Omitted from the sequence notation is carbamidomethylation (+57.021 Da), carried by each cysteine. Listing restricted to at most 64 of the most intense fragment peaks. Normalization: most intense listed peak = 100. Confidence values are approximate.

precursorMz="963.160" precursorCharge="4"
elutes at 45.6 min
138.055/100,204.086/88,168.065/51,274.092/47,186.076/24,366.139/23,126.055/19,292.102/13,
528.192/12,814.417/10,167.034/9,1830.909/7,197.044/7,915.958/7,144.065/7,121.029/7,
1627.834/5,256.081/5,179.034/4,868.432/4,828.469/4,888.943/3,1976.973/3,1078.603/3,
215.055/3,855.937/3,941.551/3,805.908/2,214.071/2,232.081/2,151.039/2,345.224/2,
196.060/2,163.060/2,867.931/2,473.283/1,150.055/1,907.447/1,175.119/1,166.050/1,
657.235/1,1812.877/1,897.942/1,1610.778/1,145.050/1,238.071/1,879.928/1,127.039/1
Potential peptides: {"N[+2221.7878]SSNFHLNQLQGLR": "90%"}
Mods: an N-glycan of composition HexNAc4Hex6Fuc1NeuAc1 on N1; Elemental formula: C154H249N29O84; Monoisotopic mass: 3848.6104 Da; Explained intensity: 82%; From protein: Lactotransferrin (Ltf, P08071); Residues whose order the peaks leave open: N1-F5, N8-L10, G12-L13
Interpreted peaks:
| m/z | ion |
|---|---|
| 138.055 | HexNAc fragment |
| 204.086 | HexNAc |
| 168.065 | HexNAc-2H2O |
| 274.092 | NeuAc-H2O |
| 186.076 | HexNAc-H2O |
| 366.139 | HexHexNAc |
| 292.102 | NeuAc |
| 528.192 | Hex2HexNAc |
| 814.417 | Y0++ |
| 1830.909 | Y1 |
| 915.958 | Y1++ |
| 144.065 | HexNAc fragment |
| 1627.834 | Y0 |
| 828.469 | y7 |
| 1976.973 | Y1+Fuc |
| 1078.603 | y9 |
| 941.551 | y8 |
| 345.224 | y3 |
| 473.283 | y4 |
| 175.119 | y1 |
| 657.235 | HexHexNAcNeuAc |

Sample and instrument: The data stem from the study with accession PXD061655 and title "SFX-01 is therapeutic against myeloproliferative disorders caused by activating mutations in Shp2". The sample material stems from Mus musculus. The study tests whether the sulforaphane complex SFX-01 inhibits hyperactive Shp2 in a Ptpn11 D61G mouse model of Noonan syndrome. For phosphoproteomics, CD11b+ myeloid bone marrow cells from wild-type or Ptpn11 D61G heterozygous mice were treated with PBS or 10 µM SFX-01 for 2 h, and their phosphopeptides were profiled. Sample conditions: material: CD11b+ myeloid bone marrow cells; genotype: Ptpn11 D61G heterozygous; time: 2 h; medium: serum-free medium; extract: TiO2-enriched phosphopeptides. Protein digestion was performed with trypsin. Data were collected on Q Exactive.